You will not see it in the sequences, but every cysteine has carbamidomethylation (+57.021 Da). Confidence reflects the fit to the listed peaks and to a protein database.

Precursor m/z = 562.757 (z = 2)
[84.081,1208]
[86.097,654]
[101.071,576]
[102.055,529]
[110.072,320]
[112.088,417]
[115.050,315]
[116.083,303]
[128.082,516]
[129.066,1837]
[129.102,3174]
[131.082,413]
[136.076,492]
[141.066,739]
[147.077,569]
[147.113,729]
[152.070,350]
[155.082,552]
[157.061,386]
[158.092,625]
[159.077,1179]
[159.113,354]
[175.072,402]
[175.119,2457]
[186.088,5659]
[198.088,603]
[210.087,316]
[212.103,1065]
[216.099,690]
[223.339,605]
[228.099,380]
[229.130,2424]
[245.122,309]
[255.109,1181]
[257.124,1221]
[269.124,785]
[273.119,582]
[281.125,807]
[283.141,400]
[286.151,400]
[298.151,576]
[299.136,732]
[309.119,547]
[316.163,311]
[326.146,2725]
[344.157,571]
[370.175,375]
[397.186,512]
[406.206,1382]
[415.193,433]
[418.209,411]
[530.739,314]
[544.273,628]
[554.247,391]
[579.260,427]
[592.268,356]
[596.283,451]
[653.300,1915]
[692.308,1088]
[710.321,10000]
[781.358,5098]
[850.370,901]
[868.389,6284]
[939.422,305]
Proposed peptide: AGGASAGGW(kyn)GSSR (fairly high)
Share of listed intensity explained: 74%
Order taken from the database: A1-G2, G10-S12
Fragment matches: y1 175.12, y4 406.21, y5 596.28, y6 653.30, y7 710.32, y8 781.36, y9 868.39, y10 939.42, b2 129.07, b3 186.09, b4 257.12, b5 344.16, b6 415.19, y2-NH3 245.12, y5-NH3 579.26, y7-H2O 692.31, y9-H2O 850.37, b5-H2O 326.15, b6-H2O 397.19, a2 101.07, a3 158.09, a4 229.13, a5 316.16, precursor-NH3^2 554.25, int. GG 115.05, int. AS-CO 131.08, int. AS-H2O 141.07, int. SS-CO 147.08, int. SS-H2O 157.06, int. AS 159.08, int. SS 175.07, int. GAS-H2O 198.09, int. GAS 216.10, int. GGAS 273.12, imm. R-NH3 112.09

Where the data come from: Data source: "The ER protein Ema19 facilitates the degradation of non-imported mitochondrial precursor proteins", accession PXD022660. Species listed for the study: Chlamydomonas reinhardtii and Saccharomyces cerevisiae. The study asks how the ER membrane protein Ema19 affects the fate of mitochondrial precursor proteins that fail to be imported in yeast. Sample details: material: cell lysate; medium: full medium with 2% glucose; extract: GFP-Trap co-immunoprecipitation, on-bead tryptic digest. For digestion, trypsin was used. Instrument | Q Exactive HF. Fragment peaks have been charge-reduced to 1+ wherever their charge could be determined.